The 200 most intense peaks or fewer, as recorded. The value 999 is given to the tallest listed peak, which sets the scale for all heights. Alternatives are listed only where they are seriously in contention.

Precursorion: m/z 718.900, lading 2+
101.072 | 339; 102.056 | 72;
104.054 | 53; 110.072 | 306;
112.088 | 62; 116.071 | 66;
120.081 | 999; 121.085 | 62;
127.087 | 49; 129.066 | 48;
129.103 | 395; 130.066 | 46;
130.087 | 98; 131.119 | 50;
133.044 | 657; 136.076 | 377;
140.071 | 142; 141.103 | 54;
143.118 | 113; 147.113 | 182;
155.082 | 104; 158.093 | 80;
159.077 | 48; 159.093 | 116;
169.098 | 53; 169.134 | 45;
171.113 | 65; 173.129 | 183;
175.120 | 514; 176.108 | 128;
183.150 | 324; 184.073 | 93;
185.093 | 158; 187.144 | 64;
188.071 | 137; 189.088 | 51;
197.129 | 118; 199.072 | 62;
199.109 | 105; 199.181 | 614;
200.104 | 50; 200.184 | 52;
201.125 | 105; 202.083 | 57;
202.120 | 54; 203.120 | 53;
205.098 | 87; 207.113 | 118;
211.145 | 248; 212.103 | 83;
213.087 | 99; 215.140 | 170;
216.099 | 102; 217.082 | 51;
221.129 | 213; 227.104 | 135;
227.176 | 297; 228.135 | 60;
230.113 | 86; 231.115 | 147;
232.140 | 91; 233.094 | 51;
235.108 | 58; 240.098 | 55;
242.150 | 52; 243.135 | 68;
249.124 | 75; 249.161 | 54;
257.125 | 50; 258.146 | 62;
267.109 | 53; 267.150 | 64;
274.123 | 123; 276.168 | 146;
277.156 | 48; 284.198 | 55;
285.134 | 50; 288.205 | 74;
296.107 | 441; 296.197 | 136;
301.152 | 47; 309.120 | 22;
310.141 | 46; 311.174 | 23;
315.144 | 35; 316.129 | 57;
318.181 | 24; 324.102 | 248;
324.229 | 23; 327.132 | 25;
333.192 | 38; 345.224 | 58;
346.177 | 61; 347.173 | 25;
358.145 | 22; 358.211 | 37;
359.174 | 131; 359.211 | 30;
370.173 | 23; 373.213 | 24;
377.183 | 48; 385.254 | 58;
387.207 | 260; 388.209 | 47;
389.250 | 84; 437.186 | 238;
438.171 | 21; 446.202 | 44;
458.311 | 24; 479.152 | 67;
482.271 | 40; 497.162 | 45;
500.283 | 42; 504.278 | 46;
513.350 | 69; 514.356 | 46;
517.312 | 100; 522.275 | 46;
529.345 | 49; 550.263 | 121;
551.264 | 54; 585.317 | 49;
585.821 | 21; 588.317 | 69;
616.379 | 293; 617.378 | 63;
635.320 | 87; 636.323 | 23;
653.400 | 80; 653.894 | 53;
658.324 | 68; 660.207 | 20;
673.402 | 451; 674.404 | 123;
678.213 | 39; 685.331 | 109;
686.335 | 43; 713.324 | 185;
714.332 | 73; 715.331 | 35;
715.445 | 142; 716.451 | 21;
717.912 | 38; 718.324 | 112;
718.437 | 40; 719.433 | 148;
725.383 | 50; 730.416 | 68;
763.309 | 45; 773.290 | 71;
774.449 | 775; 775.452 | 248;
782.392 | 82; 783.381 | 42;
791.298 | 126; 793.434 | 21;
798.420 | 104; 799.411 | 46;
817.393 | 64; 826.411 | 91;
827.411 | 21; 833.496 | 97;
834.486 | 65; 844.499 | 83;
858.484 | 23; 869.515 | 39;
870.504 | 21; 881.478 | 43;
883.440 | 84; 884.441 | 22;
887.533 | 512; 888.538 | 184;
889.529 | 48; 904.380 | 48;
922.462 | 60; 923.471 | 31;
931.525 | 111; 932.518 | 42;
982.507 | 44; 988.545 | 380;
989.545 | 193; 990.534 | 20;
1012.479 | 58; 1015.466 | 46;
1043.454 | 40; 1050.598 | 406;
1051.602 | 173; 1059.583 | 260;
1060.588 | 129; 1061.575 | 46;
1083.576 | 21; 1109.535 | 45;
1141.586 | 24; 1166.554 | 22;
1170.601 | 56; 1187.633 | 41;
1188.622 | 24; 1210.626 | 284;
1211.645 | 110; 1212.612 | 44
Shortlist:
1. LLC[Carbamidomethyl]YLTGVQTIR: 0.99
Molecular formula: C64H109N17O18S; Calculated mass: 1435.7857 Da; Bond coverage: 10 of 11; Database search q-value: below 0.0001; Measured neutral mass: 1435.785 Da
Peak identities:
m/z 101.072: imm(Q)
m/z 112.088: imm(R-17)
m/z 133.044: imm(C(cam))
m/z 136.076: imm(Y)
m/z 158.093: y1-17
m/z 175.120: y1
m/z 199.181: a2
m/z 200.184: a2 isotope
m/z 227.176: b2
m/z 258.146: internal TGV
m/z 288.205: y2
m/z 387.207: b3
m/z 388.209: b3 isotope
m/z 389.250: y3
m/z 437.186: internal LC[Carbamidomethyl]Y
m/z 500.283: y4-17
m/z 517.312: y4
m/z 616.379: y5
m/z 617.378: y5 isotope
m/z 673.402: y6
m/z 674.404: y6 isotope
m/z 774.449: y7
m/z 775.452: y7 isotope
m/z 869.515: y8-18
m/z 870.504: y8-17
m/z 887.533: y8
m/z 888.538: y8 isotope
m/z 1050.598: y9
m/z 1051.602: y9 isotope
m/z 1210.626: y10

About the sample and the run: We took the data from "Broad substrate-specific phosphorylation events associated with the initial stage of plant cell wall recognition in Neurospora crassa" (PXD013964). Species sampled: Neurospora crassa. Sample details: strain: FGSC 2489; genotype: wild type; medium: Vogel's salts, pre-grown on 2% sucrose; treatment: D-xylose; dose: 2 mM; time: 2 minute. Enzyme used for proteolysis: trypsin. Data acquired on Q Exactive.